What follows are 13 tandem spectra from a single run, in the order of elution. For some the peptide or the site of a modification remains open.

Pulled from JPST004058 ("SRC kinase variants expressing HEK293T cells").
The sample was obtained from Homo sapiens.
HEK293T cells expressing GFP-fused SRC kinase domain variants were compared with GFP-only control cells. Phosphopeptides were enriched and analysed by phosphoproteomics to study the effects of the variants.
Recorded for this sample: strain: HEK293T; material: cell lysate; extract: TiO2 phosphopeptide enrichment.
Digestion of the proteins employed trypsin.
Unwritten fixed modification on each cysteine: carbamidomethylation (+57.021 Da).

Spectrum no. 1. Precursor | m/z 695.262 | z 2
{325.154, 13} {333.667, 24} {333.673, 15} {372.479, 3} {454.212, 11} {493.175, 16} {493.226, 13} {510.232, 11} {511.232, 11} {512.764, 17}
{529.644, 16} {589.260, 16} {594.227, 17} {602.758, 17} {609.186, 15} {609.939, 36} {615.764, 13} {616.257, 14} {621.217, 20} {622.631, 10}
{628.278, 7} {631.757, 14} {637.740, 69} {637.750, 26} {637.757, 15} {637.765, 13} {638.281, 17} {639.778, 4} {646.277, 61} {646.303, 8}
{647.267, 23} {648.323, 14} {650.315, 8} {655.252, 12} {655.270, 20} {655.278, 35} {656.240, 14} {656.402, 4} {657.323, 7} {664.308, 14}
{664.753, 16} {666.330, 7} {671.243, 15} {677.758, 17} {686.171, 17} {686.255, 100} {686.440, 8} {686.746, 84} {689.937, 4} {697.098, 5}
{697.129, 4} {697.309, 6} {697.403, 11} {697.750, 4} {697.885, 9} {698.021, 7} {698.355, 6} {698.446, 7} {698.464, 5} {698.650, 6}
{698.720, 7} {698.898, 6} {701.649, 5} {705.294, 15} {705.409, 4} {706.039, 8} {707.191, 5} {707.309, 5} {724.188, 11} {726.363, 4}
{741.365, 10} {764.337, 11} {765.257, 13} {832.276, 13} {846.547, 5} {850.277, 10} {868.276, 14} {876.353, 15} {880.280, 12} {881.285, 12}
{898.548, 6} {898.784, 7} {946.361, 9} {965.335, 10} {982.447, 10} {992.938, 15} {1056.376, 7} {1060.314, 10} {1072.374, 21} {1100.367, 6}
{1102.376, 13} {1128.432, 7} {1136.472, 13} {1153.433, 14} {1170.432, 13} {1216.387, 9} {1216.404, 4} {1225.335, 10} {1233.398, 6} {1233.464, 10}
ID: DSYY(ph)DRGYDR
Estimated confidence: 55%
Also possible: DSY(ph)YDRGYDR 30%
Too few site-determining ions to place the modification firmly.
Species: Homo sapiens
Ions assigned (best match): 325.154 -> y5-NH3++; 333.667 -> y5++; 510.232 -> y4; 594.227 -> y8++; 637.750 -> y9++; 646.277 -> p-H3PO4++; 648.323 -> y5-H2O; 666.330 -> y5; 686.255 -> p-H2O++; 686.746 -> p-NH3++; 724.188 -> b5; 764.337 -> y6-NH3; 880.280 -> b6; 881.285 -> b6 isotope; 1072.374 -> a8; 1100.367 -> b8; 1170.432 -> y8-NH3

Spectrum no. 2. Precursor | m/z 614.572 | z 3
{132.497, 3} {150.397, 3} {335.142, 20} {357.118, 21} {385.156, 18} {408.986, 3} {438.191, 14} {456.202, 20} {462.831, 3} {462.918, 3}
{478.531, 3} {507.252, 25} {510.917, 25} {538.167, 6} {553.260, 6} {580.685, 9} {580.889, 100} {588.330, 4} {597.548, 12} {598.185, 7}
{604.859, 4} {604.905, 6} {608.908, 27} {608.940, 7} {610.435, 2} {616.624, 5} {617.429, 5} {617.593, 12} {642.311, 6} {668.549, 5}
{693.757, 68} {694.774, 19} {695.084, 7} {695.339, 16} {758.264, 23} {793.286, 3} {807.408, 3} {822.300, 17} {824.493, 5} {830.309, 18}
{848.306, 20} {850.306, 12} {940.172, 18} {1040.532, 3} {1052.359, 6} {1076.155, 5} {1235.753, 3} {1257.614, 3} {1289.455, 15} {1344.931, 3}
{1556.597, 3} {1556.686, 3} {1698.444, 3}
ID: TPGAEPPTY(ph)ECSHCR
Estimated confidence: 90%
Also possible: -
Modified residues: phosphorylation on Y9
Calculated monoisotopic mass: 1840.6910 Da
Share of listed intensity explained: 45%
Bonds covered: 6 of 14
Species: Homo sapiens
Ions assigned: 438.191 -> b5-H2O; 456.202 -> b5; 553.260 -> b6; 580.889 -> y14+++; 693.757 -> y10++; 758.264 -> y11++; 822.300 -> y13++; 830.309 -> y6-H2O; 848.306 -> y6; 1289.455 -> y9

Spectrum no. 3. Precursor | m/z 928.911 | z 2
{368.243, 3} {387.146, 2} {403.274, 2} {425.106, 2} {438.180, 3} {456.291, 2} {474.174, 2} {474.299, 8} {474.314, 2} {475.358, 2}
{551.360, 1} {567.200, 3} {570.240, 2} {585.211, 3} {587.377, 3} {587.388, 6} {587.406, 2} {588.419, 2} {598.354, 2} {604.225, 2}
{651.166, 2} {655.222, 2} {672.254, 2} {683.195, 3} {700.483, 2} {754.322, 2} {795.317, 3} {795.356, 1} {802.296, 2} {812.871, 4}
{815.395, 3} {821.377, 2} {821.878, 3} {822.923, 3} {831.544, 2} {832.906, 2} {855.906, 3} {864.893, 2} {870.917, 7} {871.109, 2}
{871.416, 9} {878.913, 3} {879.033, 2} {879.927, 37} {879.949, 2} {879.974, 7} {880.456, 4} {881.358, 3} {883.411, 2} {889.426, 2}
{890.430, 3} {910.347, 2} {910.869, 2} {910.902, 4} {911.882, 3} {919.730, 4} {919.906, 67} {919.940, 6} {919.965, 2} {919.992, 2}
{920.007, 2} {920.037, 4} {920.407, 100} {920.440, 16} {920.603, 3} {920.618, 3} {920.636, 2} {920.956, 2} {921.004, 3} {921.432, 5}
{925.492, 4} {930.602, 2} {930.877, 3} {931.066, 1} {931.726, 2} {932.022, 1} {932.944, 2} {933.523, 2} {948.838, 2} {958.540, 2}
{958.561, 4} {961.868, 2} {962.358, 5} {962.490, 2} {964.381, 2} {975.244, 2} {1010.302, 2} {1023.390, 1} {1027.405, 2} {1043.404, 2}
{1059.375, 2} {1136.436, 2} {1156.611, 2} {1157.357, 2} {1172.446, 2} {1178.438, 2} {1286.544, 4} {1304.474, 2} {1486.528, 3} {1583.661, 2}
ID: ESEQES(ph)EEEILAQKK
Estimated confidence: 55%
Also possible: ES(ph)EQESEEEILAQKK 45%
Too few site-determining ions to place the modification firmly.
Species: Homo sapiens
Ions assigned (best match): 403.274 -> y3; 425.106 -> internal QES(ph); 474.174 -> b4; 474.299 -> y4; 585.211 -> b5-H2O; 587.388 -> y5; 672.254 -> b6-H3PO4; 700.483 -> y6; 815.395 -> y14-H3PO4++; 879.927 -> p-H3PO4++; 919.906 -> p-H2O++; 920.407 -> p-NH3++; 958.561 -> y8; 1010.302 -> b8-H2O; 1059.375 -> b9-H3PO4; 1156.611 -> y10-H3PO4; 1157.357 -> b9; 1172.446 -> b10-H3PO4

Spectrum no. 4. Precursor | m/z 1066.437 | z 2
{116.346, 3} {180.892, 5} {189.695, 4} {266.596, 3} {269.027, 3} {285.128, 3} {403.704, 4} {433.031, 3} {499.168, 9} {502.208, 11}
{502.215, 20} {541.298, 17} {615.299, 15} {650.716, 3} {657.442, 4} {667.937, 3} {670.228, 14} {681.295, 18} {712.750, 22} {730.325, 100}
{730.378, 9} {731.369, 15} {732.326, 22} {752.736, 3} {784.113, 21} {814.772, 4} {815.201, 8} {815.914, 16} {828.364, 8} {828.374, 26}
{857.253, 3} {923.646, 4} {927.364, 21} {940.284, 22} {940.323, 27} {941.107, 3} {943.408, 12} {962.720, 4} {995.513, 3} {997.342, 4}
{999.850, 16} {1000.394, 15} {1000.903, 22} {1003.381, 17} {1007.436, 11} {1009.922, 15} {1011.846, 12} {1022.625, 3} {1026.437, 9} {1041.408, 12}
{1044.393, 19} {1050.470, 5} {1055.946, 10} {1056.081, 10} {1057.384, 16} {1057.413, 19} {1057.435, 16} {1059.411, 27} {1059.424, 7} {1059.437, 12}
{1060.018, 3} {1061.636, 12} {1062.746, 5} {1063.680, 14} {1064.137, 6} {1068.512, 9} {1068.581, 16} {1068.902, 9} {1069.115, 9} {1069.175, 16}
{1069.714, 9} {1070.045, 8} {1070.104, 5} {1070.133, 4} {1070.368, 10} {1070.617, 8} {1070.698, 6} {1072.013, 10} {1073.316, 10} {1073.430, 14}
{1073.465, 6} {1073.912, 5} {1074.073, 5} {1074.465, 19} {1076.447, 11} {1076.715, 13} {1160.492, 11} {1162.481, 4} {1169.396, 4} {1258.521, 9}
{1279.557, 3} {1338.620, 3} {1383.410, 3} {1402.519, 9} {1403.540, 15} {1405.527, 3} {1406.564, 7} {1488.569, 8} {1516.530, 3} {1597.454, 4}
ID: KDEELDPMDPSSY(ph)SDAPR
Estimated confidence: 40%
Also possible: KDEELDPMDPSSYS(ph)DAPR 10%; KDEELDPMDPSS(ph)YSDAPR 5%
Too few site-determining ions to place the modification firmly.
Ions assigned (best match): 502.215 -> b4; 615.299 -> b5; 730.325 -> b6; 1041.408 -> y9-H2O; 1057.435 -> p-H2O++; 1059.411 -> y9; 1073.430 -> b9; 1402.519 -> y12

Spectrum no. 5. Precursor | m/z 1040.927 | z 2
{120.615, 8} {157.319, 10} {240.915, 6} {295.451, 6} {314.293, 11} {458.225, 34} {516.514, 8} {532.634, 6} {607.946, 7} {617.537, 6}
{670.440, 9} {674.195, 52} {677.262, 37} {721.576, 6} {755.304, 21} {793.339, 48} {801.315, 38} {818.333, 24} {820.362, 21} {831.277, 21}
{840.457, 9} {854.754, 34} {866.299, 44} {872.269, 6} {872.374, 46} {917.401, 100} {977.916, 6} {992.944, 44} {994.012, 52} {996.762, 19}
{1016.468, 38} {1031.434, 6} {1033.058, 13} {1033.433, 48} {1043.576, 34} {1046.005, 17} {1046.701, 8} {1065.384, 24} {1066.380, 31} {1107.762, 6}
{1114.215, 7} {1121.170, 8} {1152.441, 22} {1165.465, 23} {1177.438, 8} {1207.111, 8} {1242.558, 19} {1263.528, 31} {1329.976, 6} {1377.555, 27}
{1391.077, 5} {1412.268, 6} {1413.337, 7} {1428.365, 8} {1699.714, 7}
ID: TDMDNQIVVSDY(ph)AQMDR
Estimated confidence: 50%
Also possible: TDMDNQIVVS(ph)DYAQMDR 10%
Too few site-determining ions to place the modification firmly.
Ions assigned (best match): 818.333 -> b7; 917.401 -> b8; 1016.468 -> b9

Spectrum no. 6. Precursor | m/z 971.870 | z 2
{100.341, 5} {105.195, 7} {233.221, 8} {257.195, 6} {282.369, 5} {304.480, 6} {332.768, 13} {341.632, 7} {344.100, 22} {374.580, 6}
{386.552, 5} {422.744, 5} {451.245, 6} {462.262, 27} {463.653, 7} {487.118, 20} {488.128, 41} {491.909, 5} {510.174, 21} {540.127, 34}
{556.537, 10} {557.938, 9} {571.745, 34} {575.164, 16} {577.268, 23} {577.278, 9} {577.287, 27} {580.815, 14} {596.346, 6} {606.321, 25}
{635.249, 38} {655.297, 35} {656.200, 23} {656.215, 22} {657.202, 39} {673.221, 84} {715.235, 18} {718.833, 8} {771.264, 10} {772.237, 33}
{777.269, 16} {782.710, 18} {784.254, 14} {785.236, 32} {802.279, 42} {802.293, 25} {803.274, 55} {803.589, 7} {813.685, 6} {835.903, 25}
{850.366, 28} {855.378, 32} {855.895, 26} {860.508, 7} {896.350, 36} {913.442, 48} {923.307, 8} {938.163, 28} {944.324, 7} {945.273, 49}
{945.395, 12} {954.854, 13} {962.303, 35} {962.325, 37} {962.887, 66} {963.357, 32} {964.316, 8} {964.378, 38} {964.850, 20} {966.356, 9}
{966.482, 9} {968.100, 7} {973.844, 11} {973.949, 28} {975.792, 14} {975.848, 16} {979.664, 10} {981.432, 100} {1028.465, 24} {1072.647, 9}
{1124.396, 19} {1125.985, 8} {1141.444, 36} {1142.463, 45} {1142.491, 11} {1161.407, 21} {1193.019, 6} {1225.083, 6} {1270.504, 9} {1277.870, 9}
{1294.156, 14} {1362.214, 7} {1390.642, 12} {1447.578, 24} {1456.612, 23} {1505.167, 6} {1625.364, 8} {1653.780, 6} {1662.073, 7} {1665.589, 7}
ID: QY(ph)DSVECPFCDEVSK
Estimated confidence: 90%
Also possible: -
Modified residues: phosphorylation on Y2
Calculated monoisotopic mass: 1941.7162 Da
Share of listed intensity explained: 28%
Bonds covered: 6 of 14
Species: Homo sapiens
Ions assigned: 344.100 -> a2; 462.262 -> y4; 487.118 -> b3; 577.287 -> y5; 656.200 -> b5-NH3; 673.221 -> b5; 784.254 -> b6-H2O; 785.236 -> b6-NH3; 802.279 -> b6; 945.273 -> b7-NH3; 962.303 -> b7; 963.357 -> p-NH3++; 981.432 -> y8; 1141.444 -> y9; 1270.504 -> y10; 1456.612 -> y12

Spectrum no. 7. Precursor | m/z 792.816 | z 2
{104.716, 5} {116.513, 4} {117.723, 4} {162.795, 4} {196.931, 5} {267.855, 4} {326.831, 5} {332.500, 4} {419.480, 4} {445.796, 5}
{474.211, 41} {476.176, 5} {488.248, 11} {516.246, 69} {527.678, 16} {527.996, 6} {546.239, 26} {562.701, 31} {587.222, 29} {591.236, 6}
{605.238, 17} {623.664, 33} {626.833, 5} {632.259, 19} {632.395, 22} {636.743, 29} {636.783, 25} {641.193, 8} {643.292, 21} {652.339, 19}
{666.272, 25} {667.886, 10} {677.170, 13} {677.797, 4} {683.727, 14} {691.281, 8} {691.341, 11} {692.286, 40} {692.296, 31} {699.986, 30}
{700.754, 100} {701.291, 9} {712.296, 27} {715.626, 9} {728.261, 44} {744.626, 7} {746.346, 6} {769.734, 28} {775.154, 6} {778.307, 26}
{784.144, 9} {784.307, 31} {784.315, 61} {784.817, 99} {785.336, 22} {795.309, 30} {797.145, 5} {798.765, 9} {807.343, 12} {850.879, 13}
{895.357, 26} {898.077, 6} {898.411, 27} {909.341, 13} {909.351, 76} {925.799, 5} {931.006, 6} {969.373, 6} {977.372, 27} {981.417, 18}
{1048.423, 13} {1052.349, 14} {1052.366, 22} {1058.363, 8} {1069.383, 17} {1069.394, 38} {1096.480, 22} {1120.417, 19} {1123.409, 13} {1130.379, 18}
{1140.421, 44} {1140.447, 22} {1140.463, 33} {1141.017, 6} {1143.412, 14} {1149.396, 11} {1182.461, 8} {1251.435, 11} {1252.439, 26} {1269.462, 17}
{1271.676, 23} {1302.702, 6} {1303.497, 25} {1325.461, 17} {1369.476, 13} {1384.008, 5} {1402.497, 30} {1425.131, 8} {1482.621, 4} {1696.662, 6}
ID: ALMEACNEFY(ph)TR
Estimated confidence: 99%
Also possible: -
Modified residues: phosphorylation on Y10
Calculated monoisotopic mass: 1583.6150 Da
Share of listed intensity explained: 24%
Bonds covered: 7 of 11
Species: Homo sapiens
Ions assigned: 516.246 -> b5; 666.272 -> y4; 700.754 -> y10++; 784.307 -> p-NH3++; 795.309 -> y5; 909.351 -> y6; 1048.423 -> b9-H2O; 1052.349 -> y7-NH3; 1069.383 -> y7; 1140.421 -> y8; 1252.439 -> y9-NH3; 1269.462 -> y9

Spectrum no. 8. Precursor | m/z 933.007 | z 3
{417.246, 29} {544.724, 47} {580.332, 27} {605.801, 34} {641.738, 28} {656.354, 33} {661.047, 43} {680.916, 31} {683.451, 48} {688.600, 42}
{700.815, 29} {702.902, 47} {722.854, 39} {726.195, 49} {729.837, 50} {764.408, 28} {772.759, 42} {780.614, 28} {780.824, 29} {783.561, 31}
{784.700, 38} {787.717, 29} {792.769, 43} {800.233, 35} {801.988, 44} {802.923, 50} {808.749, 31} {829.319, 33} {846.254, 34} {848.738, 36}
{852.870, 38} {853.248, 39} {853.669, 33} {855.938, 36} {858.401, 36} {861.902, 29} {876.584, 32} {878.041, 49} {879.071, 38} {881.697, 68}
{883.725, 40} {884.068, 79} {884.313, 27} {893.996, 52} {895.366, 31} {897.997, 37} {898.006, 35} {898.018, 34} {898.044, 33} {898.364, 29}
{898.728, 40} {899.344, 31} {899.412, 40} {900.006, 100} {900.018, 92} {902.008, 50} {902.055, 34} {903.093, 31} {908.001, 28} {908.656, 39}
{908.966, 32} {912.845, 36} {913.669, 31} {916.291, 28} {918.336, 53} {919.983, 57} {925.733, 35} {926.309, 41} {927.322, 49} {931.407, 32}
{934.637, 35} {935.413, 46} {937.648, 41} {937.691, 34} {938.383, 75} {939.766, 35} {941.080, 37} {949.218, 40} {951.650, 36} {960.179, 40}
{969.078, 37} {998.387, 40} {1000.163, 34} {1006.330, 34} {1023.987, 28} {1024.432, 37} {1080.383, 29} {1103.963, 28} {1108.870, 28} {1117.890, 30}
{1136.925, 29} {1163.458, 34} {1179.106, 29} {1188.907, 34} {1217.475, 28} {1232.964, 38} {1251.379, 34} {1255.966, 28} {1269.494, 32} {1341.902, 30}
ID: GAYGGGYGGYDDYNGYNDGY(ph)GFGSDR
Estimated confidence: 25%
Also possible: GAYGGGYGGYDDYNGY(ph)NDGYGFGSDR 15%; GAYGGGY(ph)GGYDDYNGYNDGYGFGSDR 5%
Too few site-determining ions to place the modification firmly.
Ions assigned (best match): 927.322 -> p-NH3+++

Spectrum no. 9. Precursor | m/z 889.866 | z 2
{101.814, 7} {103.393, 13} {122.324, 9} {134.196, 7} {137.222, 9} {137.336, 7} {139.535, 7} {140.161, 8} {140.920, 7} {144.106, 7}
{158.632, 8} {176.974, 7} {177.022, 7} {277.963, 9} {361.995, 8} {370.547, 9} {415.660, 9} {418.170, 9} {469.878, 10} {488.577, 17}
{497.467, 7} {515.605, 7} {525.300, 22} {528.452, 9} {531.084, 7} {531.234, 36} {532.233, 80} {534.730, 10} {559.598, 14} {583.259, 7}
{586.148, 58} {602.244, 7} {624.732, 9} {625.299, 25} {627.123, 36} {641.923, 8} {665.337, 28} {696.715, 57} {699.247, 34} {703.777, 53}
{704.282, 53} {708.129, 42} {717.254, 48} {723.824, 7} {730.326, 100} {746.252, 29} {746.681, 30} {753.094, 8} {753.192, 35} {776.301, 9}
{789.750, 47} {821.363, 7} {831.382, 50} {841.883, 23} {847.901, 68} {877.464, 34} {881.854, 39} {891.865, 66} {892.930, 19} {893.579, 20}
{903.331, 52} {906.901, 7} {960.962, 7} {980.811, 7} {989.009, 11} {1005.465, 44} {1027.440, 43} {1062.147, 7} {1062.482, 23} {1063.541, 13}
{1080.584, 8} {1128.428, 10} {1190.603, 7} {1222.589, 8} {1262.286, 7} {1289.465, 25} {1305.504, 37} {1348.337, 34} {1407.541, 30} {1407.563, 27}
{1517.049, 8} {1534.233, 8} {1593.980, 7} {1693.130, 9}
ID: SGDITY(ph)GQFAQLY(ph)R
Estimated confidence: 90%
Also possible: -
Modified residues: phosphorylation on Y6 and phosphorylation on Y13
Calculated monoisotopic mass: 1777.7114 Da
Share of listed intensity explained: 23%
Bonds covered: 6 of 13
Species: Homo sapiens
Ions assigned: 531.234 -> y3; 699.247 -> b6-H2O; 703.777 -> y10++; 704.282 -> y10++ isotope; 717.254 -> b6; 730.326 -> y5; 1005.465 -> y7; 1062.482 -> y8; 1305.504 -> y9

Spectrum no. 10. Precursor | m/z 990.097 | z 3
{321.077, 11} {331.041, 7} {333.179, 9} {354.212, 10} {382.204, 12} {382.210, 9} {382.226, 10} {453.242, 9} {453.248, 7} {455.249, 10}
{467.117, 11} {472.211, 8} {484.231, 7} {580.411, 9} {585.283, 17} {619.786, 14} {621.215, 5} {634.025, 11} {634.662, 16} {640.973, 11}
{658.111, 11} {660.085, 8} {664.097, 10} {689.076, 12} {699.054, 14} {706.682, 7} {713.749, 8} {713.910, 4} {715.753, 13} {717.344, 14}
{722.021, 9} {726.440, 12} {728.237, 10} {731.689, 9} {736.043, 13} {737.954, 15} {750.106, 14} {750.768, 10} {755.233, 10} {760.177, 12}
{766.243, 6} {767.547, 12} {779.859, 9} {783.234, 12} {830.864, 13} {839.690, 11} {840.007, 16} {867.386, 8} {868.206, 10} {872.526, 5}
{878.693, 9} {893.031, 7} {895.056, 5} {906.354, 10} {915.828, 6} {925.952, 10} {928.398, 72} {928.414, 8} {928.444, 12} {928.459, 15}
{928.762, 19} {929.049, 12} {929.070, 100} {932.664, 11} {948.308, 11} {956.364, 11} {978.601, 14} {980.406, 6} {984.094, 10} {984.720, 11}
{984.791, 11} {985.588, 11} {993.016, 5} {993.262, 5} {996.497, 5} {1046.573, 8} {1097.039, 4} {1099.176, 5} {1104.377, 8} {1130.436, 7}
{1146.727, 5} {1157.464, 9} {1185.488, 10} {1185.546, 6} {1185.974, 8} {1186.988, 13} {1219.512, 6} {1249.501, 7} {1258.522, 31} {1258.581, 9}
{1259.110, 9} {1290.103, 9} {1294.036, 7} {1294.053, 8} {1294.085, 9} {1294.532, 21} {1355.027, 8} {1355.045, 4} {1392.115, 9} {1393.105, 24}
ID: GQPVAPY(ph)NTTQFLMDDHDQEEPDLK
Estimated confidence: 60%
Also possible: -
Ions assigned: 382.210 -> b4; 453.248 -> b5; 455.249 -> y4-NH3; 984.094 -> p-H2O+++; 1219.512 -> b11-H2O; 1249.501 -> y20-H2O++; 1258.522 -> y20++; 1294.036 -> y21++; 1294.532 -> y21++ isotope; 1355.045 -> b23++; 1392.115 -> y23++

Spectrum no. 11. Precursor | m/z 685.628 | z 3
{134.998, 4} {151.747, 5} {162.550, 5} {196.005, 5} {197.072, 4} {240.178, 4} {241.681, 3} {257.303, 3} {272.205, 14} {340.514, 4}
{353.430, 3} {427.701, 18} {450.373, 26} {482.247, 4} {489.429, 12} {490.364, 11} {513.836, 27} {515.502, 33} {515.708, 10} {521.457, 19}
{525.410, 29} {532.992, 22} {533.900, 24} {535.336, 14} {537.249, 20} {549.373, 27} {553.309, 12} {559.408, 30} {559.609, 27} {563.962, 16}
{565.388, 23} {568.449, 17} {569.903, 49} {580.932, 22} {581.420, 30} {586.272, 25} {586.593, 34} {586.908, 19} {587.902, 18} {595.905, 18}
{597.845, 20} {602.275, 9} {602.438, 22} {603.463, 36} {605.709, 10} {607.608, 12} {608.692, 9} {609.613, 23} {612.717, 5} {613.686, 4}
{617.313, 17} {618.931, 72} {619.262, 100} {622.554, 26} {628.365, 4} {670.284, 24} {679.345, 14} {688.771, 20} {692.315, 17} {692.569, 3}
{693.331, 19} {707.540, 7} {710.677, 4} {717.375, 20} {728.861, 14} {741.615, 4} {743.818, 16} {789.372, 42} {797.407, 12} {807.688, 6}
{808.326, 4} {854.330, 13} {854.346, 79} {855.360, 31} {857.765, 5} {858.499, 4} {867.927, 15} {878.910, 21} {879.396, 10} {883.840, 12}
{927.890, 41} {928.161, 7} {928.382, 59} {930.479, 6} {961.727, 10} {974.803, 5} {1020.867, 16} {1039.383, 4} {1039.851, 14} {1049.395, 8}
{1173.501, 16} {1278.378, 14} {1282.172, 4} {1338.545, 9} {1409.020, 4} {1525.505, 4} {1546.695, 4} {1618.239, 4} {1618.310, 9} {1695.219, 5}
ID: TVFPFSY(ph)QESPPRS(ph)PR
Estimated confidence: 45%
Also possible: TVFPFSYQES(ph)PPRS(ph)PR 20%; TVFPFSY(ph)QES(ph)PPRSPR 10%
Too few site-determining ions to place the modification firmly.
Ions assigned (best match): 569.903 -> y13+++; 679.345 -> b6; 688.771 -> y10++; 692.315 -> y5; 789.372 -> y6; 854.346 -> y13++; 878.910 -> y14-H3PO4++; 883.840 -> b14-NH3++; 927.890 -> y14++

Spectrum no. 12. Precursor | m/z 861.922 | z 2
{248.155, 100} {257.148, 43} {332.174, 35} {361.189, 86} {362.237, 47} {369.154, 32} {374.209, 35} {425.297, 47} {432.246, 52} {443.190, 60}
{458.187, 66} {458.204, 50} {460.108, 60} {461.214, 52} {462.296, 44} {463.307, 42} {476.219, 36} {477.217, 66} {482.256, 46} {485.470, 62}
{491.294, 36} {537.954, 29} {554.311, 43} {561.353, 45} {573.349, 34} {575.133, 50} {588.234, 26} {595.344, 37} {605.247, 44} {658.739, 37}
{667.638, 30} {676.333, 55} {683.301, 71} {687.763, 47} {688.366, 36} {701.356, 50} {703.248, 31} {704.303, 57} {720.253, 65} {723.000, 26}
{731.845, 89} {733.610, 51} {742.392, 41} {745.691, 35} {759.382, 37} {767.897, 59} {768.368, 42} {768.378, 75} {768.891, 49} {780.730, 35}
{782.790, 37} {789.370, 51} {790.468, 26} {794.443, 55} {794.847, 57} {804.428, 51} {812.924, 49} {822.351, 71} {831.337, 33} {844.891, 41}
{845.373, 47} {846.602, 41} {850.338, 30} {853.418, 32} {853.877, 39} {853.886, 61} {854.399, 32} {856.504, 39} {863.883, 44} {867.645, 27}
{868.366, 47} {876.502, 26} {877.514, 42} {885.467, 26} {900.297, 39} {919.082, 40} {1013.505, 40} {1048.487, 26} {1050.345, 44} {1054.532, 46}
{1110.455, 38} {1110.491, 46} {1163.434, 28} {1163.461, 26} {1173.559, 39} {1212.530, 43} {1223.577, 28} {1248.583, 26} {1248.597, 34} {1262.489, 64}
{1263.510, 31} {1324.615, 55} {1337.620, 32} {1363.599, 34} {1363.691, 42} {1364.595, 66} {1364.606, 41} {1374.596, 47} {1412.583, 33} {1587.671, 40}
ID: STPLTLEIS(ph)PDNSLR
Estimated confidence: 90%
Also possible: -
Modified residues: phosphorylation on S9
Calculated monoisotopic mass: 1721.8237 Da
Share of listed intensity explained: 10%
Bonds covered: 6 of 14
Species: Homo sapiens
Ions assigned: 482.256 -> b5-H2O; 595.344 -> b6-H2O; 701.356 -> y6; 742.392 -> b7; 812.924 -> p-H3PO4++; 850.338 -> y7-H2O; 853.418 -> p-NH3++; 868.366 -> y7; 1110.491 -> y9; 1223.577 -> y10; 1324.615 -> y11

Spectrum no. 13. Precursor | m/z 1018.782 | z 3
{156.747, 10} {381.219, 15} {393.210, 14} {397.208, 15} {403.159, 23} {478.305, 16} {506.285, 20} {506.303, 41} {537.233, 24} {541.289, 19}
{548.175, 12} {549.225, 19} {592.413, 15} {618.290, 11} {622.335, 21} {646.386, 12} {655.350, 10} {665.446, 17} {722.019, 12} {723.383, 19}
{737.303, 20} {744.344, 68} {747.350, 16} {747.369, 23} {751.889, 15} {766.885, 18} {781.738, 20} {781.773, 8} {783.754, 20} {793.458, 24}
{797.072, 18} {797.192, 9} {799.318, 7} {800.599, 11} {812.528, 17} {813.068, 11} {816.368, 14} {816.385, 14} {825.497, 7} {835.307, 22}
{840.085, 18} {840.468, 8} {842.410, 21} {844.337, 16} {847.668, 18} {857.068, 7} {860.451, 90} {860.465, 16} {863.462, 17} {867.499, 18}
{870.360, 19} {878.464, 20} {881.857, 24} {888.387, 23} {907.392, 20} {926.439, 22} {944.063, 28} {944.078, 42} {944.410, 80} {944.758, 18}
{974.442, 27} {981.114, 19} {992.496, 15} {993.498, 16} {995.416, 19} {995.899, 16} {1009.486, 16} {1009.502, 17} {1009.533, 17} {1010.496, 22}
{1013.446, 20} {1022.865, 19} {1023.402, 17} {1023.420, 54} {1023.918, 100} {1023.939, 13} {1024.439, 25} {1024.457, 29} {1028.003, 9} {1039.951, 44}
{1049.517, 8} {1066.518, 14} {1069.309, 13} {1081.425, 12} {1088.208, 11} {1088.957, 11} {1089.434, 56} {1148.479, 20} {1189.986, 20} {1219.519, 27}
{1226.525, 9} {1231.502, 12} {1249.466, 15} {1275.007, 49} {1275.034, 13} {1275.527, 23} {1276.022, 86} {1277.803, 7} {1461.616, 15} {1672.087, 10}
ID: (pyro)-QLPALDGSLMGPES(ph)PPAQEEEAPVS(ph)PHK
Estimated confidence: 90%
Also possible: -
Modified residues: cyclisation to pyroglutamate on the N-terminus, phosphorylation on S14 and phosphorylation on S25
Calculated monoisotopic mass: 3053.3131 Da
Share of listed intensity explained: 38%
Bonds covered: 11 of 27
Species: Homo sapiens
Ions assigned: 381.219 -> y3; 393.210 -> b4; 397.208 -> internal PALD; 478.305 -> a5; 506.303 -> b5; 537.233 -> y9++; 744.344 -> y6; 747.369 -> b8-H2O; 860.451 -> b9-H2O; 878.464 -> b9; 881.857 -> y15++; 944.078 -> y26+++; 944.410 -> y8; 974.442 -> y18-H3PO4++; 1009.502 -> b10; 1010.496 -> b10 isotope; 1023.420 -> y18++; 1023.918 -> y18++ isotope; 1039.951 -> y19-H3PO4++; 1049.517 -> b11-NH3; 1066.518 -> b11; 1088.957 -> y19++; 1275.007 -> y23++